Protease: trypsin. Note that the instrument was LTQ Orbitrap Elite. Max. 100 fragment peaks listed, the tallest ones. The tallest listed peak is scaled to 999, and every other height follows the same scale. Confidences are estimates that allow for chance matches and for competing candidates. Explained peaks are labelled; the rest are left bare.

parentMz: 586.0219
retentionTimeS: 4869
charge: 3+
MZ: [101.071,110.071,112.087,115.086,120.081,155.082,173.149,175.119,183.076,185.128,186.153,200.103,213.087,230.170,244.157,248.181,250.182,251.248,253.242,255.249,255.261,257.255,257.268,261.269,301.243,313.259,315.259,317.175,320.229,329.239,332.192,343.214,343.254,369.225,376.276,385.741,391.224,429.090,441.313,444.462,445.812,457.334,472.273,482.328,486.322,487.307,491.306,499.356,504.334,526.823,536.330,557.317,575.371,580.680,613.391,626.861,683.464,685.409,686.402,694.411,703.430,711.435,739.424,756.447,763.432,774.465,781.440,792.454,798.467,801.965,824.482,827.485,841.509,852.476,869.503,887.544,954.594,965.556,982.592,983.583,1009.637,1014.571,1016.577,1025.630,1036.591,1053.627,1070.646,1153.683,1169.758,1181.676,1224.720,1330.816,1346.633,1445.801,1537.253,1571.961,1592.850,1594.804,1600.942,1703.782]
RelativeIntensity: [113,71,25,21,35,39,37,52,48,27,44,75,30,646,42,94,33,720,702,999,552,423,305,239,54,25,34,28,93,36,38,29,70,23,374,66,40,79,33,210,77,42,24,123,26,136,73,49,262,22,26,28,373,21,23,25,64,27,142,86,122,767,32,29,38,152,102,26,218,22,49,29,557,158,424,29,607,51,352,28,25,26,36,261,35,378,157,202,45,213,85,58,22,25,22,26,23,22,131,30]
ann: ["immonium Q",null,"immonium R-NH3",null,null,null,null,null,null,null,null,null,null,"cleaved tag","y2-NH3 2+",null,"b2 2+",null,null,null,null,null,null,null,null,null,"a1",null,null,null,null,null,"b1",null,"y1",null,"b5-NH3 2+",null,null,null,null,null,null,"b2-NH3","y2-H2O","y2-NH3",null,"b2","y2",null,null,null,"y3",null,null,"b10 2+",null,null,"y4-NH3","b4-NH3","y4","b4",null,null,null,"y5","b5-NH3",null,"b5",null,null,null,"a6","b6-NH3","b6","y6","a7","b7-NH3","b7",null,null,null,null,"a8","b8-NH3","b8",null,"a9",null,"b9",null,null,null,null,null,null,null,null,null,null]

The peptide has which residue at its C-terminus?
Lysine, symbol K.

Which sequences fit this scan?
[TMT6plex]-LRPDSALAQAQK[TMT6plex] (confidence 99%)

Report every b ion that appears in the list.
b1, b2, b4, b5, b6, b7, b8, b9 and b10.

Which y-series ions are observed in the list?
y1, y2, y3, y4, y5 and y6.

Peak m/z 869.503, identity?
The ion at m/z 869.503 is b6, corresponding to the first 6 residues (LRPDSA), charge 1+.

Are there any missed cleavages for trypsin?
None were missed.